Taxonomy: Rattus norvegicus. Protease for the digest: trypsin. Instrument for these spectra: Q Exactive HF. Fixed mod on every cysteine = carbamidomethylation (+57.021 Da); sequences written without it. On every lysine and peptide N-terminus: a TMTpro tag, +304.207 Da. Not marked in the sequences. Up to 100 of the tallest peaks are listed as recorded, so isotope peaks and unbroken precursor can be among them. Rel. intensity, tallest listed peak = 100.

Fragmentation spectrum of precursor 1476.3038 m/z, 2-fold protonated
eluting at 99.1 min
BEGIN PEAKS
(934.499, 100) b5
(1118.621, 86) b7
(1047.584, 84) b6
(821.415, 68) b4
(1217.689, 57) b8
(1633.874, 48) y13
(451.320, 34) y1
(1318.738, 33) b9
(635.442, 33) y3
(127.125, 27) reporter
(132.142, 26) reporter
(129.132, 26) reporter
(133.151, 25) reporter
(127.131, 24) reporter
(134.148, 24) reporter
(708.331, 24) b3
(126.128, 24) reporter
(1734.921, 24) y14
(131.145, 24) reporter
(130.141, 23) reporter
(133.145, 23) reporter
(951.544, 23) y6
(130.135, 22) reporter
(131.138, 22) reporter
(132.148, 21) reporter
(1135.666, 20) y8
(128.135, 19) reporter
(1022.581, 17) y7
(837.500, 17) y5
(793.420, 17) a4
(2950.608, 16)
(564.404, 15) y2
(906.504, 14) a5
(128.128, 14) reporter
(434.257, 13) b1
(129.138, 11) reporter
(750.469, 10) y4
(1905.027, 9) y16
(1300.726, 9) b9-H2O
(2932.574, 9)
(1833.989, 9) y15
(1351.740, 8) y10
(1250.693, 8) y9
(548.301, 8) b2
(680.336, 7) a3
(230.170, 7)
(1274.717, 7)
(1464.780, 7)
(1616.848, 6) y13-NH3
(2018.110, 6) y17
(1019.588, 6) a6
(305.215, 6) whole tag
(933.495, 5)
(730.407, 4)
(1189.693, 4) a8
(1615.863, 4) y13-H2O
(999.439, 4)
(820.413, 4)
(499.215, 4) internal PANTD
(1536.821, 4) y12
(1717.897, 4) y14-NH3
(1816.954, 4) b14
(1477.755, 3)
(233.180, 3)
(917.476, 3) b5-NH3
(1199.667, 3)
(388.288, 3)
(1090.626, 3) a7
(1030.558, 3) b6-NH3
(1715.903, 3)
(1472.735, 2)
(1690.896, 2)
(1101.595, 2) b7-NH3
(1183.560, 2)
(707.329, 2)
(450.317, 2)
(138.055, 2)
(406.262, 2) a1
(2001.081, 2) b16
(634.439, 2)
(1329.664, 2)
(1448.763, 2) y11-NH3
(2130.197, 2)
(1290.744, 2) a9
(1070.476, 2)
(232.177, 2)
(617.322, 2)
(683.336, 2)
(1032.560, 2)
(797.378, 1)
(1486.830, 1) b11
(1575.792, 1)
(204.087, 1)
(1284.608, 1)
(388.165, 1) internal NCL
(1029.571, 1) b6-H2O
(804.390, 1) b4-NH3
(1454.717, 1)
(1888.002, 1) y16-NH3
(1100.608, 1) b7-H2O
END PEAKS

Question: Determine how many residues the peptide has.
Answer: Residues: 22.

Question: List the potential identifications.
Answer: ENCLILAVTPANTDLANSDALK - 0.99

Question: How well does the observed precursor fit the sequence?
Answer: Expected m/z 1476.3038; deviation 0.0 ppm.